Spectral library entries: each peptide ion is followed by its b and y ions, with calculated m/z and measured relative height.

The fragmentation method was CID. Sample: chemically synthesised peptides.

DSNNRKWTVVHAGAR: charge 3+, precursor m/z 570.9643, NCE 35
1200.6119 = 6% [b10]
1124.6323 = 1% [y10]
1101.5436 = 5% [b9]
1002.4752 = 2% [b8]
996.5374 = 5% [y9]
901.4275 = 5% [b7]
810.4581 = 28% [y8]
798.4293 = 2% [y14^2]
768.8870 = 7% [b14^2]
754.9133 = 13% [y13^2]
733.3684 = 3% [b13^2]
715.3482 = 20% [b6]
709.4104 = 30% [y7]
704.8577 = 25% [b12^2]
697.8918 = 6% [y12^2]
669.3391 = 50% [b11^2]
640.8704 = 5% [y11^2]
610.3420 = 69% [y6]
600.8096 = 13% [b10^2]
587.2532 = 13% [b5]
562.8198 = 3% [y10^2]
551.2755 = 19% [b9^2]
511.2736 = 100% [y5]
501.7412 = 9% [b8^2]
498.7723 = 21% [y9^2]
451.2174 = 25% [b7^2]
431.1521 = 2% [b4]
405.7327 = 7% [y8^2]
374.2146 = 49% [y4]
358.1777 = 1% [b6^2]
355.2088 = 7% [y7^2]
317.1092 = 1% [b3]
305.6746 = 13% [y6^2]
303.1775 = 14% [y3]
294.1302 = 1% [b5^2]
256.1404 = 24% [y5^2]
246.1561 = 1% [y2]
203.0663 = 1% [b2]
175.1190 = 5% [y1]

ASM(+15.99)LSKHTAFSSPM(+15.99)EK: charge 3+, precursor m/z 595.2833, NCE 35
1177.5670 = 1% [b11]
1150.5198 = 1% [y10]
1090.5350 = 1% [b10]
1013.4608 = 4% [y9]
943.4666 = 2% [b9]
912.4131 = 15% [y8]
872.4294 = 1% [b8]
856.9028 = 1% [y15^2]
841.3760 = 41% [y7]
819.3685 = 11% [b15^2]
813.3867 = 10% [y14^2]
771.3818 = 2% [b7]
754.8472 = 6% [b14^2]
739.8690 = 23% [y13^2]
694.3076 = 29% [y6]
683.3270 = 18% [y12^2]
681.3295 = 2% [b13^2]
639.8110 = 5% [y11^2]
634.3229 = 2% [b6]
632.8032 = 4% [b12^2]
607.2756 = 13% [y5]
589.2872 = 100% [b11^2]
545.7711 = 23% [b10^2]
520.2436 = 14% [y4]
507.2340 = 9% [y9^2]
506.2279 = 5% [b5]
472.2369 = 18% [b9^2]
456.7102 = 5% [y8^2]
436.7184 = 15% [b8^2]
423.1908 = 6% [y3]
421.1917 = 3% [y7^2]
419.1959 = 7% [b4]
386.1945 = 2% [b7^2]
347.6574 = 1% [y6^2]
306.1118 = 6% [b3]
304.1414 = 1% [y5^2]
276.1554 = 4% [y2]
260.6254 = 1% [y4^2]
212.0990 = 1% [y3^2]

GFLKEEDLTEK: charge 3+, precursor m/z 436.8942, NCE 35
932.4724 = 1% [b8]
863.3993 = 1% [y7]
819.3883 = 2% [b7]
734.3567 = 1% [y6]
704.3614 = 1% [b6]
626.3270 = 1% [y10^2]
605.3141 = 2% [y5]
581.7850 = 2% [b10^2]
575.3188 = 1% [b5]
552.7928 = 100% [y9^2]
517.2637 = 4% [b9^2]
496.2508 = 11% [y8^2]
490.2871 = 3% [y4]
466.7398 = 2% [b8^2]
446.2762 = 1% [b4]
432.2033 = 1% [y7^2]
410.1978 = 3% [b7^2]
377.2031 = 7% [y3]
352.6843 = 1% [b6^2]
318.1812 = 2% [b3]
303.1607 = 1% [y5^2]
288.1630 = 1% [b5^2]
276.1554 = 1% [y2]
245.6472 = 1% [y4^2]
223.6417 = 1% [b4^2]
205.0972 = 12% [b2]
189.1052 = 1% [y3^2]
147.1128 = 1% [y1]

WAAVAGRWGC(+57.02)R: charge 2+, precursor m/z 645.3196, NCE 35
1115.5204 = 56% [b10]
1103.5527 = 2% [y10]
1032.5156 = 7% [y9]
961.4785 = 7% [y8]
955.4897 = 11% [b9]
898.4683 = 14% [b8]
862.4101 = 25% [y7]
791.3729 = 18% [y6]
734.3515 = 3% [y5]
712.3889 = 47% [b7]
578.2504 = 92% [y4]
558.2638 = 15% [b10^2]
556.2878 = 18% [b6]
552.2800 = 40% [y10^2]
516.7614 = 50% [y9^2]
499.2664 = 29% [b5]
481.2429 = 30% [y8^2]
478.2485 = 3% [b9^2]
449.7378 = 3% [b8^2]
431.7087 = 9% [y7^2]
428.2292 = 20% [b4]
396.1901 = 10% [y6^2]
392.1711 = 18% [y3]
367.6794 = 7% [y5^2]
335.1496 = 4% [y2]
329.1608 = 100% [b3]
258.1237 = 55% [b2]

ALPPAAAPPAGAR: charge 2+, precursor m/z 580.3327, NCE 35
1088.6211 = 1% [y12]
985.5466 = 1% [b12]
975.5370 = 1% [y11]
914.5094 = 1% [b11]
878.4843 = 1% [y10]
857.4880 = 1% [b10]
786.4509 = 1% [b9]
781.4315 = 1% [y9]
710.3944 = 1% [y8]
689.3981 = 1% [b8]
639.3573 = 1% [y7]
592.3453 = 3% [b7]
568.3202 = 4% [y6]
544.8142 = 1% [y12^2]
521.3082 = 1% [b6]
488.2722 = 100% [y11^2]
471.2674 = 1% [y5]
450.2711 = 1% [b5]
391.2194 = 1% [y9^2]
379.2340 = 1% [b4]
355.7008 = 1% [y8^2]
303.1775 = 1% [y3]
284.6637 = 1% [y6^2]
282.1812 = 1% [b3]
246.1561 = 1% [y2]
185.1284 = 1% [b2]
175.1190 = 1% [y1]

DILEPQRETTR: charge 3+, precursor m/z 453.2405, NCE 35
790.4166 = 1% [y6]
696.3563 = 1% [b6]
662.3580 = 1% [y5]
621.8437 = 1% [y10^2]
568.2977 = 1% [b5]
565.3016 = 100% [y9^2]
508.7596 = 16% [y8^2]
506.2569 = 1% [y4]
491.2536 = 1% [b8^2]
471.2449 = 3% [b4]
444.2383 = 24% [y7^2]
426.7323 = 1% [b7^2]
395.7119 = 1% [y6^2]
377.2143 = 2% [y3]
342.2024 = 3% [b3]
331.6826 = 1% [y5^2]
276.1666 = 1% [y2]
229.1183 = 18% [b2]
189.1108 = 1% [y3^2]
175.1190 = 1% [y1]

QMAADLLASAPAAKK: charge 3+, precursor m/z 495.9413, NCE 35
1140.5718 = 1% [b12]
972.4819 = 1% [b10]
969.6091 = 1% [y10]
901.4448 = 1% [b9]
856.5251 = 1% [y9]
814.4128 = 1% [b8]
743.4410 = 9% [y8]
743.3756 = 9% [b7]
679.3790 = 2% [y14^2]
672.4039 = 10% [y7]
670.3556 = 1% [b14^2]
630.2916 = 7% [b6]
613.8588 = 100% [y13^2]
585.3719 = 4% [y6]
578.3402 = 47% [y12^2]
542.8217 = 38% [y11^2]
517.2075 = 1% [b5]
514.3348 = 18% [y5]
485.3082 = 19% [y10^2]
428.7662 = 8% [y9^2]
417.2820 = 1% [y4]
372.2242 = 10% [y8^2]
346.2449 = 1% [y3]
336.7056 = 3% [y7^2]
331.1435 = 1% [b3]
293.1896 = 1% [y6^2]
275.2078 = 1% [y2]
260.1064 = 1% [b2]
257.6710 = 4% [y5^2]
209.1446 = 1% [y4^2]
147.1128 = 1% [y1]

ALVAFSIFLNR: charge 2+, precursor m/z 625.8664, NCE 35
1076.6139 = 7% [b10]
1066.6044 = 23% [y9]
967.5359 = 62% [y8]
962.5710 = 31% [b9]
896.4988 = 74% [y7]
849.4869 = 24% [b8]
749.4304 = 90% [y6]
702.4185 = 24% [b7]
662.3984 = 40% [y5]
590.3478 = 7% [y10^2]
589.3344 = 28% [b6]
549.3143 = 100% [y4]
533.8058 = 30% [y9^2]
502.3024 = 39% [b5]
484.2716 = 2% [y8^2]
448.7531 = 4% [y7^2]
402.2459 = 40% [y3]
375.2189 = 3% [y6^2]
355.2340 = 24% [b4]
289.1619 = 33% [y2]
284.1969 = 24% [b3]
185.1284 = 6% [b2]
175.1190 = 1% [y1]